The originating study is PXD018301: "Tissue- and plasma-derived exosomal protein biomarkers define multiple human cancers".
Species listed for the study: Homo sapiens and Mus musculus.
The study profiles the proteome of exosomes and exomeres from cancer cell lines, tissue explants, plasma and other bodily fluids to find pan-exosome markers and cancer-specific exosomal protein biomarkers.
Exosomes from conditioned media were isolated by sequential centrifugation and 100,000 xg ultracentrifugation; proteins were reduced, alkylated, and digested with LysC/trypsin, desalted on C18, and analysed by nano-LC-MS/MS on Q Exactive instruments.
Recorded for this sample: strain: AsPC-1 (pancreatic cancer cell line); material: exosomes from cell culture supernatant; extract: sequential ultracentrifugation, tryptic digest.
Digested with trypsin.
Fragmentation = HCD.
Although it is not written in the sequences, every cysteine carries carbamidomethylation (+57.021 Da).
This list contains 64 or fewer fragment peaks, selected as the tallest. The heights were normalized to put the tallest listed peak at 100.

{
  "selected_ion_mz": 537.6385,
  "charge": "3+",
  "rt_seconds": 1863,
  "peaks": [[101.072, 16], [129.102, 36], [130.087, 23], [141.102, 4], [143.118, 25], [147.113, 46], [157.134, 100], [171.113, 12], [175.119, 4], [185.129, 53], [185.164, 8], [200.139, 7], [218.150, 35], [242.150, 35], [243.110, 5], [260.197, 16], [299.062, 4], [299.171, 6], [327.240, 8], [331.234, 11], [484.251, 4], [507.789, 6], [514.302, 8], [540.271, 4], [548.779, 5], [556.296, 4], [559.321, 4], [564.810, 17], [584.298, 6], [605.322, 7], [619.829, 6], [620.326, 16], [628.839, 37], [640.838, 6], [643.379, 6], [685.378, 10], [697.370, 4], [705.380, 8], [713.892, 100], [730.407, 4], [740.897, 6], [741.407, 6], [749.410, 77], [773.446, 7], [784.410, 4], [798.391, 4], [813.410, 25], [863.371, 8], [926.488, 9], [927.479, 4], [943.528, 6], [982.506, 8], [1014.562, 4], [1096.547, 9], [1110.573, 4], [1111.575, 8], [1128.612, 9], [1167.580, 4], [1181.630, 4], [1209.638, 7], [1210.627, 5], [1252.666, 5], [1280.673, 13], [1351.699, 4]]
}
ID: LAGLQNAGRSPTNLAK
Assignment confidence: secure, 99%
Modified residues: none
Formula: C68H119N23O22
Calculated mass: 1609.8900 Da
Share of listed intensity explained: 78%
Bond coverage: 12 of 15
Precursor neutral mass: 1609.894 Da
Specificity: one end was not made by the enzyme
Marked peaks:
Imm-Q: 101.072
y1-H2O: 129.102
y1-NH3: 130.087
int. GL-CO: 143.118
y1: 147.113
a2: 157.134
int. GL: 171.113
b2: 185.129
y2-H2O: 200.139
y2: 218.150
b3: 242.150
int. QN: 243.110
int. GLQ: 299.171
y3: 331.234
y10²⁺: 507.789
y11-NH3²⁺: 556.296
y11²⁺: 564.810
y12-H2O²⁺: 619.829
y12-NH3²⁺: 620.326
y12²⁺: 628.839
b13²⁺: 640.838
y6: 643.379
y13²⁺: 685.378
y14-NH3²⁺: 705.380
y14²⁺: 713.892
y7: 730.407
y15-NH3²⁺: 740.897
y15²⁺: 749.410
y9: 943.528
y10: 1014.562
y11: 1128.612
b13: 1280.673